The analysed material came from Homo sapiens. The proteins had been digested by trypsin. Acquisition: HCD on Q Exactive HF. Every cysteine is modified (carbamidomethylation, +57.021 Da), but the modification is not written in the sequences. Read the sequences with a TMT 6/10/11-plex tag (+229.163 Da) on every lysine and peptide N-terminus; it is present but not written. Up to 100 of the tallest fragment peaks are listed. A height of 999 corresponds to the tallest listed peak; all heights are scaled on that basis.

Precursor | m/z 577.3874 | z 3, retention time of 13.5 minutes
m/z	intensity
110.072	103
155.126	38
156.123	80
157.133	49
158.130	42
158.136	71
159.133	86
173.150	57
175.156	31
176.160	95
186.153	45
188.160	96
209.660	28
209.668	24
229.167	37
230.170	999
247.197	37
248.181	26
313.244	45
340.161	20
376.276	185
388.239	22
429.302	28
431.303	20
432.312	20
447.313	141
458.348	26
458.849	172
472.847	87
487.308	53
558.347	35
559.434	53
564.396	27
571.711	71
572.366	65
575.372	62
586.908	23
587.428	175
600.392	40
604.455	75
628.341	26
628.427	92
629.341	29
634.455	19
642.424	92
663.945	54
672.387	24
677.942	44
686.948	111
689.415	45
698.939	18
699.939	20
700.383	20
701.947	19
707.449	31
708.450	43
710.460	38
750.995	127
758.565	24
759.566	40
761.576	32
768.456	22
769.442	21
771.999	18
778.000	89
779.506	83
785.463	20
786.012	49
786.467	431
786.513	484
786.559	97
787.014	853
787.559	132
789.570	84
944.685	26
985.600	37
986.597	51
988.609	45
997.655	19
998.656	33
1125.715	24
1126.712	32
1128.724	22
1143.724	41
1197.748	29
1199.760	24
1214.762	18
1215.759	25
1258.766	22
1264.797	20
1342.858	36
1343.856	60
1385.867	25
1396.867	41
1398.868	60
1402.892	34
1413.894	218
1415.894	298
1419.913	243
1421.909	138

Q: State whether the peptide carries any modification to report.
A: No modification to report.

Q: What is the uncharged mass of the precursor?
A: The value is 1729.140 Da, the product of (m/z − 1.00728) and 3.

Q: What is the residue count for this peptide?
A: 7 residues in total.

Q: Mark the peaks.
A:
376.276	y1 +K
447.313	y2 +A
575.372	y3 +Q
689.415	y4 +N
786.467	y5 +P
1143.724	y6 +K
572.366	y6++
587.428	b1 +K
944.685	b2 +K
472.847	b2++
642.424	b5++ +PNQ
677.942	b6++ +A
429.302	y2-H2O
558.347	y3-NH3
672.387	y4-NH3
769.442	y5-NH3
559.434	a1
571.711	prec-NH3+++
230.170	whole tag

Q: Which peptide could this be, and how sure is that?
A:
1) KKPNQAK [99%]

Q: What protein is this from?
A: ADP-ribosylation factor GTPase-activating protein 3 (ARFGAP3, Q9NP61), residues 216 to 222.

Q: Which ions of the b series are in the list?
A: b1, b2, b5 and b6.

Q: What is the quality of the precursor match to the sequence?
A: Computed m/z 577.3868, giving +1.0 ppm error.